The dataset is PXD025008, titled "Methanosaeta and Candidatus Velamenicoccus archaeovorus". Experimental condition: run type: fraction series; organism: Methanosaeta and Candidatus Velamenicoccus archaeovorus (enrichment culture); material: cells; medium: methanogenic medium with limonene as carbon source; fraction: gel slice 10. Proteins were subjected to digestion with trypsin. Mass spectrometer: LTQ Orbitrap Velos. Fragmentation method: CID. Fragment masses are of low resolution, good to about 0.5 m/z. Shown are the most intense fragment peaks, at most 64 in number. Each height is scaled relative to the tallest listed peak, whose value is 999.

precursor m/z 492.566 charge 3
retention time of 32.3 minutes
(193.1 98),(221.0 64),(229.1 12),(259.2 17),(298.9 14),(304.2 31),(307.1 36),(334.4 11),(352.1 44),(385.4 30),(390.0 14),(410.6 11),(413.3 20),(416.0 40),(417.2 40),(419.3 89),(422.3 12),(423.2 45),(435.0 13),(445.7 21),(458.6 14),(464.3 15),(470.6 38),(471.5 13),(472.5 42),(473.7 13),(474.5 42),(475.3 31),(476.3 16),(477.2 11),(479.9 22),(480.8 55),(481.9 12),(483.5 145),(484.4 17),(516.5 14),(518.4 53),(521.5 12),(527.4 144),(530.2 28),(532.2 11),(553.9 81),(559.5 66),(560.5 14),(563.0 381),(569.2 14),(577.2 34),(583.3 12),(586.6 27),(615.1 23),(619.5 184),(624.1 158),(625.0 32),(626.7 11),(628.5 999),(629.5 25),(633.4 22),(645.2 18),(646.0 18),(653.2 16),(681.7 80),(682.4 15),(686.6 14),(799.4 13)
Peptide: GYMAYEKDTLER
Estimated confidence: near certain, 99%
Not ruled out: none
Formula: C64H98N16O22S
Monoisotopic mass: 1474.6762 Da
Matched intensity: 63%
Backbone bonds with an ion: 8 of 11
Observed mass: 1474.676 Da
Order not shown by the fragments: G1-Y2, E6-K7, E11-R12
Peak labels: 304.2 (y(2)), 417.2 (y(3)), 633.4 (y(5)), 445.7 (y(7)++), 527.4 (y(8)++), 563.0 (y(9)++), 628.5 (y(10)++), 419.3 (y(10)+++), 221.0 (b(2)), 352.1 (b(3)), 423.2 (b(4)), 479.9 (b(8)++), 530.2 (b(9)++), 553.9 (y(9)-H2O++), 619.5 (y(10)-H2O++), 193.1 (a(2))